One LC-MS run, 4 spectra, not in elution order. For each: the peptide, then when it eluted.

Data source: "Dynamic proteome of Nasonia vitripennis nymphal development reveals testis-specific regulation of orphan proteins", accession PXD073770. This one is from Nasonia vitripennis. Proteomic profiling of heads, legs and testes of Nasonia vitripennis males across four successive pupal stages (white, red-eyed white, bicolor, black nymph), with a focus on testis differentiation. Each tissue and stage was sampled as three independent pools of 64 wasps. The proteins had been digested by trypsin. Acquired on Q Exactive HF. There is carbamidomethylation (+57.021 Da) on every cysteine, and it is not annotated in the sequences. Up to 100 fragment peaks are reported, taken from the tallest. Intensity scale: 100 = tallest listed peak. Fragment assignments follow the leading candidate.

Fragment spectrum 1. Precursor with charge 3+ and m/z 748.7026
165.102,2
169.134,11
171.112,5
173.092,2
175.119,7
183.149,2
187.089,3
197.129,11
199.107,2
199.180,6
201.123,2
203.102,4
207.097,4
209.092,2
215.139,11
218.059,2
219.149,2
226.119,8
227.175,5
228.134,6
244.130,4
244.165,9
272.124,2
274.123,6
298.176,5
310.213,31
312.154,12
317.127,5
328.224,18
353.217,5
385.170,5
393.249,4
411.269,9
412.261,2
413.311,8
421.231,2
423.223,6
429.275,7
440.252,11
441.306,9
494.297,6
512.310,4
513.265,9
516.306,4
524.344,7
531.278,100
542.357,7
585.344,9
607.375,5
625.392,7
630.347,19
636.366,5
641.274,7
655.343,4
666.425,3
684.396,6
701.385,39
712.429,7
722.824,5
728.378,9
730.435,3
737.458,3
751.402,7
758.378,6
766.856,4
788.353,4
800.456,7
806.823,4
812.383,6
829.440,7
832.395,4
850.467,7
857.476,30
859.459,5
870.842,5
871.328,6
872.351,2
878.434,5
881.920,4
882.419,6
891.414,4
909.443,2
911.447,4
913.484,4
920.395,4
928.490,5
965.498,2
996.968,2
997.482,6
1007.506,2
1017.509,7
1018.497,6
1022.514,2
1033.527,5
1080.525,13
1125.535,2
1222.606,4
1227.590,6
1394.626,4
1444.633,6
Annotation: 531.278 [y5], 630.347 [y6 +V], 701.385 [y7 +A], 800.456 [y8 +V], 857.476 [y9 +G], 1017.509 [y10 +C], 1394.626 [y13 +N(+0.98)DF], 244.130 [b2 +DK], 440.252 [b4 +PV], 636.366 [b6 +PV], 751.402 [b7 +D], 850.467 [b8 +V], 965.498 [b9 +N(+0.98)], 1080.525 [b10 +D], 1227.590 [b11 +F], 1444.633 [b13 +CG], 722.824 [b13++], 513.265 [y5-H2O], 226.119 [b2-H2O], 423.223 [b4-NH3], 228.134 [int(GVA)], 312.154 [int(PVD)], 317.127 [int(CGV)], 385.170 [int(PGTE)], 393.249 [int(PVPV)]
Proposed peptide: DKPVPVDVN(+0.98)DFCGVAVPGTEK
How sure: 0.99
RT: 65.5 min

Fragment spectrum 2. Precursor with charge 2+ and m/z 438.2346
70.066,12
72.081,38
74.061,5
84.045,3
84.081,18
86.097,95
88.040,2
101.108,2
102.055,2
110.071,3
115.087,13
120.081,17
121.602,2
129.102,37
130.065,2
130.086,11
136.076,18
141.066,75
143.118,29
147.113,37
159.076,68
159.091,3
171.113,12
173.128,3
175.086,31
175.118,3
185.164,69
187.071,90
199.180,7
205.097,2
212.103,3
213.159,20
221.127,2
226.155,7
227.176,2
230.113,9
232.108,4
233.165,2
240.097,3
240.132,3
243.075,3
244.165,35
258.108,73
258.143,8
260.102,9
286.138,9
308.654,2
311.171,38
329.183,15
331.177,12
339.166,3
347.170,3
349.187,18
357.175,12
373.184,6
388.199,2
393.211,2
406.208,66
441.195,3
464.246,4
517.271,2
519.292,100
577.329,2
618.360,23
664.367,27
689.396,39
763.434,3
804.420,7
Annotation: 147.113 [y1 +K], 349.187 [y2 +W(+15.99)], 406.208 [y3 +G], 519.292 [y4 +I], 618.360 [y5 +V], 689.396 [y6 +A], 804.420 [y7 +D], 187.071 [b2 +AD], 258.108 [b3 +A], 357.175 [b4 +V], 129.102 [y1-H2O], 130.086 [y1-NH3], 331.177 [y2-H2O], 388.199 [y3-H2O], 240.097 [b3-H2O], 339.166 [b4-H2O], 159.076 [a2], 230.113 [a3], 329.183 [a4], 143.118 [int(AV-CO)], 171.113 [int(AV)], 185.164 [int(VI-CO)], 213.159 [int(VI)], 232.108 [int(GW(+15.99)-CO)], 260.102 [int(GW(+15.99))], 286.138 [int(DAV)], 373.184 [int(IGW(+15.99))], 72.081 [V immonium], 84.081 [K-NH3 immonium], 86.097 [L/I immonium], 88.040 [D immonium], 101.108 [K immonium], 159.091 [W immonium]
Proposed peptide: ADAVIGW(+15.99)K
How sure: 0.90
RT: 46.2 min

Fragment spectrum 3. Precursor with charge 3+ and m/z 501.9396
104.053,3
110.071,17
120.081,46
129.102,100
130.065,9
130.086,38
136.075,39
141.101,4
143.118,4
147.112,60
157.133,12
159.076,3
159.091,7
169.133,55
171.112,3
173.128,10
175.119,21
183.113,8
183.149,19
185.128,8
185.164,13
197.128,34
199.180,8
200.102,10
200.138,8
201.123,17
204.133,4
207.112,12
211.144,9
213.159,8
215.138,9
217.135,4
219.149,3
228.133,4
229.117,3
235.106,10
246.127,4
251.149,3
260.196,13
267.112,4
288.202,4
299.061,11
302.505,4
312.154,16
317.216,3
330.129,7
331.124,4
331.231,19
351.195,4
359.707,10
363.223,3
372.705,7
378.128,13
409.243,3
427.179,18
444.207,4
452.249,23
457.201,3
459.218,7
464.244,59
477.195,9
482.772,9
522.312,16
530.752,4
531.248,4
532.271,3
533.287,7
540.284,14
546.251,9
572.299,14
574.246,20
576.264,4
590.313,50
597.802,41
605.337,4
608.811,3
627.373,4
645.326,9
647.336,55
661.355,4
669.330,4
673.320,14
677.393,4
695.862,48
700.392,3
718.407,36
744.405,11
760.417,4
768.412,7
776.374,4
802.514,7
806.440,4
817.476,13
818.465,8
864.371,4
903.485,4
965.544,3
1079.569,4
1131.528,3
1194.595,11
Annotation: 147.112 [y1 +K], 260.196 [y2 +L], 331.231 [y3 +A], 533.287 [y5 +SD], 590.313 [y6 +G], 718.407 [y7 +K], 359.707 [y7++], 817.476 [y8 +V], 409.243 [y8++], 482.772 [y9++ +F], 1079.569 [y10 +D], 540.284 [y10++], 1194.595 [y11 +D], 597.802 [y11++], 647.336 [y12++ +V], 695.862 [y13++ +P], 464.244 [y13+++], 211.144 [b2 +LP], 129.102 [y1-H2O], 130.086 [y1-NH3], 572.299 [y6-H2O], 700.392 [y7-H2O], 351.195 [y7-NH3++], 183.149 [a2], 312.154 [int(PVD)], 330.129 [int(VDD)], 331.124 [int(GSDA)], 378.128 [int(DDF)], 427.179 [int(PVDD)], 477.195 [int(VDDF)], 574.246 [int(PVDDF)], 673.320 [int(PVDDFV)], 120.081 [F immonium]
Proposed peptide: LPVDDFVKGSDALK
How sure: 0.99
RT: 59.0 min

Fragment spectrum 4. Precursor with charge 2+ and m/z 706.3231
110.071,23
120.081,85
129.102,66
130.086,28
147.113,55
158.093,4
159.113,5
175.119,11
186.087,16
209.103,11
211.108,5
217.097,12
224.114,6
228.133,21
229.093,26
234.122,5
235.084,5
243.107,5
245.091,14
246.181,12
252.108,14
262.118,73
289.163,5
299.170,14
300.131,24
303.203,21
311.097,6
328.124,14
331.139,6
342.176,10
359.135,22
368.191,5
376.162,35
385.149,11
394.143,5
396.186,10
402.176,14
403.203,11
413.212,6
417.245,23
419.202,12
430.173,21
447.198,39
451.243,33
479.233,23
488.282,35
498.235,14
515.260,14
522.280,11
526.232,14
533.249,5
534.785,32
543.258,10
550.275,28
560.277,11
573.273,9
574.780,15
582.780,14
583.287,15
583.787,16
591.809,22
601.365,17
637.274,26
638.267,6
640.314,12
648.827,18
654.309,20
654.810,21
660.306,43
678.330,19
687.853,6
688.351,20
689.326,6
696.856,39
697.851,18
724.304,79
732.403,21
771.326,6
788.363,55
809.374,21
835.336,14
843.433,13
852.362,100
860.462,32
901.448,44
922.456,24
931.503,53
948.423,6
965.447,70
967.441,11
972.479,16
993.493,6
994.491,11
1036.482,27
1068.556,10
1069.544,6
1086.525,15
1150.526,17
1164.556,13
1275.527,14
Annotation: 175.119 [y1 +R], 289.163 [y2 +N], 403.203 [y3 +N], 637.274 [y5 +SM(+15.99)], 724.304 [y6 +S], 852.362 [y7 +Q], 965.447 [y8 +L], 1036.482 [y9 +A], 1150.526 [y10 +N], 262.118 [b2 +FN], 376.162 [b3 +N], 447.198 [b4 +A], 560.277 [b5 +L], 158.093 [y1-NH3], 573.273 [y5-CH4SO], 660.306 [y6-CH4SO], 788.363 [y7-CH4SO], 835.336 [y7-NH3], 901.448 [y8-CH4SO], 948.423 [y8-NH3], 972.479 [y9-CH4SO], 1086.525 [y10-CH4SO], 245.091 [b2-NH3], 359.135 [b3-NH3], 430.173 [b4-NH3], 543.258 [b5-NH3], 234.122 [a2], 419.202 [a4], 299.170 [int(NAL)], 300.131 [int(NNA)], 413.212 [int(NNAL)], 120.081 [F immonium]
Proposed peptide: FNNALQSSM(+15.99)NNR
How sure: 0.99
RT: 24.6 min